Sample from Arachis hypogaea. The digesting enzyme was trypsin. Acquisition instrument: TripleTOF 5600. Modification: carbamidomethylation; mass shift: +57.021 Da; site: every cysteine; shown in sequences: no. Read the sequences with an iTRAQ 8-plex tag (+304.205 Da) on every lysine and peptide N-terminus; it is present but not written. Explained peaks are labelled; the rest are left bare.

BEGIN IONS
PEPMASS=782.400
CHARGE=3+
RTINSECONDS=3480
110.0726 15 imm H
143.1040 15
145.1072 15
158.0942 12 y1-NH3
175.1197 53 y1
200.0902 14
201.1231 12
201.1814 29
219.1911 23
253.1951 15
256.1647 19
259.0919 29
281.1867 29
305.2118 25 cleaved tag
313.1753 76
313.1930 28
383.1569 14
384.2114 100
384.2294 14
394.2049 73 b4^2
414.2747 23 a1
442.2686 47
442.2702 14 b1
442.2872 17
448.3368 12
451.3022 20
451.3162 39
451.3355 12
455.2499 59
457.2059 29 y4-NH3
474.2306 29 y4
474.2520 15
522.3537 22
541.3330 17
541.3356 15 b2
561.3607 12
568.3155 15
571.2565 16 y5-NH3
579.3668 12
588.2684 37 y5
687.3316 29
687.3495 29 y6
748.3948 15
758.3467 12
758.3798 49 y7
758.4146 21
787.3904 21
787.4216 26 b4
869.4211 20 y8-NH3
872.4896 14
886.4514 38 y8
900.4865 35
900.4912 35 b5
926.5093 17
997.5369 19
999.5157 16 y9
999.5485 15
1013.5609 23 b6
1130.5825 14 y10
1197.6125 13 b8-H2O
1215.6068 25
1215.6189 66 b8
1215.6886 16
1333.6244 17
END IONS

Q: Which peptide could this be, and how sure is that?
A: HVMDLLSDMLQAVNPSDR (99%)

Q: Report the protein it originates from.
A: VHS domain-containing protein (Ahy_B04g071339, A0A444ZKI5), residues 219 to 236; the same sequence is also encoded elsewhere (other genes: 1).